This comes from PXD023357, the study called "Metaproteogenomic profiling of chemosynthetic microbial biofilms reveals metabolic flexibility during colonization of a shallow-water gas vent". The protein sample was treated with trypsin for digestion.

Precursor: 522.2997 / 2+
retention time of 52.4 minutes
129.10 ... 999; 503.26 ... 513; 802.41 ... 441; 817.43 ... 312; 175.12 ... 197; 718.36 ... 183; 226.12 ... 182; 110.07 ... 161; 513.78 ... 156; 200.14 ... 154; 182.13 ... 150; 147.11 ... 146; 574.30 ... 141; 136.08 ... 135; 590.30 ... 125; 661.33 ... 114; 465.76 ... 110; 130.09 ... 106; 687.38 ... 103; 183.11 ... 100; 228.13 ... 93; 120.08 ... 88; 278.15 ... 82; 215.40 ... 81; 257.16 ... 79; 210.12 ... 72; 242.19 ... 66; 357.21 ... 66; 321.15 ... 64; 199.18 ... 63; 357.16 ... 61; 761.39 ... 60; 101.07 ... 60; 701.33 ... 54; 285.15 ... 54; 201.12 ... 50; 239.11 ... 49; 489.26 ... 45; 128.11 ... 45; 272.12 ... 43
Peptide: LKDLAPQMK
Confidence in the match: 99%
Elemental formula: C46H82N12O13S | Theoretical neutral mass: 1042.5845 Da | Mass error: +0.3 ppm | Bonds covered: 7 of 8 | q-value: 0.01 | Precursor neutral mass: 1042.585 Da | Order not fixed by the main ion series: P6-Q7
Annotation:
129.10 ... 999 <y1-H2O+>; 503.26 ... 513 <y4+>; 802.41 ... 441 <y7+>; 817.43 ... 312 <unassigned>; 175.12 ... 197 <unassigned>; 718.36 ... 183 <unassigned>; 226.12 ... 182 <unassigned>; 110.07 ... 161 <unassigned>; 513.78 ... 156 <unassigned>; 200.14 ... 154 <unassigned>; 182.13 ... 150 <unassigned>; 147.11 ... 146 <y1+>; 574.30 ... 141 <y5+>; 136.08 ... 135 <unassigned>; 590.30 ... 125 <unassigned>; 661.33 ... 114 <unassigned>; 465.76 ... 110 <y8++>; 130.09 ... 106 <y1-NH3+>; 687.38 ... 103 <y6+>; 183.11 ... 100 <unassigned>; 228.13 ... 93 <unassigned>; 120.08 ... 88 <unassigned>; 278.15 ... 82 <y2+>; 215.40 ... 81 <unassigned>; 257.16 ... 79 <unassigned>; 210.12 ... 72 <unassigned>; 242.19 ... 66 <b2+>; 357.21 ... 66 <b3+>; 321.15 ... 64 <unassigned>; 199.18 ... 63 <unassigned>; 357.16 ... 61 <int PQM>; 761.39 ... 60 <unassigned>; 101.07 ... 60 <immonium Q>; 701.33 ... 54 <unassigned>; 285.15 ... 54 <unassigned>; 201.12 ... 50 <unassigned>; 239.11 ... 49 <unassigned>; 489.26 ... 45 <unassigned>; 128.11 ... 45 <unassigned>; 272.12 ... 43 <unassigned>